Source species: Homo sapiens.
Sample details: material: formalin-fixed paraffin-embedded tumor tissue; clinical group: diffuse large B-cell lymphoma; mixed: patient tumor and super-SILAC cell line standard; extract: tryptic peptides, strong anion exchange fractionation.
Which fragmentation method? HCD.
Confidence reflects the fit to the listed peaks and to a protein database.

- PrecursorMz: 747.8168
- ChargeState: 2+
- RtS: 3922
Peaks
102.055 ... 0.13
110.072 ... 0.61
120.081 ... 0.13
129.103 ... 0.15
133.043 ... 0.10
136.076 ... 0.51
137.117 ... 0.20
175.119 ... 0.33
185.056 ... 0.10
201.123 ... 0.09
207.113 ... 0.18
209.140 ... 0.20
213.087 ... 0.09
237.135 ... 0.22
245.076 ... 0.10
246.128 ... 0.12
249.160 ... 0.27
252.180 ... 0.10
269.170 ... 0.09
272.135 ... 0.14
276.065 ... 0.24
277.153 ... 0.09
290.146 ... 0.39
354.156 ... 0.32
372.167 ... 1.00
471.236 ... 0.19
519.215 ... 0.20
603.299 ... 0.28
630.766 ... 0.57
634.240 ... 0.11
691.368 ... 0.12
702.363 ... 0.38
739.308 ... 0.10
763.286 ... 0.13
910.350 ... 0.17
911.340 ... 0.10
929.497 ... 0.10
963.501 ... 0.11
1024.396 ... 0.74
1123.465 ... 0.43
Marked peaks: [(175.119, "y(1) +R"), (290.146, "y(2) +N[Deamidated]"), (519.215, "y(4) +ND"), (634.240, "y(5) +D"), (763.286, "y(6) +E"), (910.350, "y(7) +F"), (1024.396, "y(8) +N"), (1123.465, "y(9) +V"), (630.766, "y(10)++ +H"), (372.167, "b(3) +SFH"), (471.236, "b(4) +V"), (272.135, "y(2)-H2O"), (354.156, "b(3)-H2O"), (207.113, "a(2)"), (739.308, "p-NH3++"), (209.140, "int HV-CO"), (237.135, "int HV"), (245.076, "int ED"), (102.055, "imm. E"), (110.072, "imm. H"), (120.081, "imm. F")]
Assignment: SFHVNFEDNDN[Deamidated]R (very strong)
Mods: deamidation on N11
Formula: C63H87N19O24
Matched intensity: 66%
Protein match: Carbonic anhydrase 1 (CA1, P00915)
Position in protein: 66-77
Species: Homo sapiens
Observed mass: 1493.619 Da